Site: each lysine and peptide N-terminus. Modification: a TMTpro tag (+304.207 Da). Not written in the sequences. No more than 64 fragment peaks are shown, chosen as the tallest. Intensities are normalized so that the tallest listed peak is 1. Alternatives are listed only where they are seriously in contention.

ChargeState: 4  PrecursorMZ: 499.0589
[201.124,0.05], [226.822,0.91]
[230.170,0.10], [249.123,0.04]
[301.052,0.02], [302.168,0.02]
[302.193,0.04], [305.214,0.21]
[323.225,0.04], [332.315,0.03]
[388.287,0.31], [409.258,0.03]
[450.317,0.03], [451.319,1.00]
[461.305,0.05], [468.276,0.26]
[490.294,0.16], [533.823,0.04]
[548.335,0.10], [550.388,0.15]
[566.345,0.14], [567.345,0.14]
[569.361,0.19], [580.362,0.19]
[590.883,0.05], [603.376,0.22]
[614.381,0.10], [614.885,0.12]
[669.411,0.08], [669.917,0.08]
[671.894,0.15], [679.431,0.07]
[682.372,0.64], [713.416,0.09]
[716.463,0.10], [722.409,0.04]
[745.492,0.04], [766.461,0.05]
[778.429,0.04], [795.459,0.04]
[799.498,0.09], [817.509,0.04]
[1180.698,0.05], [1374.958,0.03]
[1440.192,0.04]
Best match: YVDIKDTVK
Confidence: 0.99
Molecular formula: C73[13C]21H156N14[15N]6O25 | Monoisotopic mass: 1992.2077 Da | Error: -0.6 ppm | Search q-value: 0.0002 | Organism: Bdellovibrio bacteriovorus | Precursor neutral mass: 1992.206 Da
Fragment assignments: {"451.319": "y1 +K", "550.388": "y2 +V", "766.461": "y4 +DT", "468.276": "b1 +Y", "567.345": "b2 +V", "682.372": "b3 +D", "795.459": "b4 +I", "614.381": "b5^2 +K", "671.894": "b6^2 +D", "590.883": "y5-18^2", "713.416": "b7-18^2", "201.124": "internal-TV", "548.335": "internal-KD", "305.214": "cleaved tag", "614.885": "b5^2 iso1"}
Apparently also in the isolation window: QGLLTVEK, charge 3, m/z 499.32; its peaks: b2 490.294, y2 580.362, b3 603.376, y3 679.431, b4 716.463, b5 817.509

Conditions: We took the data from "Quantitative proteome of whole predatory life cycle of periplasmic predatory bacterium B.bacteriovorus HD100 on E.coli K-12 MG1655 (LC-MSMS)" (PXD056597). Sample organism: Bdellovibrio bacteriovorus HD100. Conditions of this sample: strain: HD100 and K-12 MG1655; material: cell pellet; genotype: wild type; medium: Ca/HEPES buffer. Enzyme: trypsin. Data were collected on Orbitrap Fusion Lumos.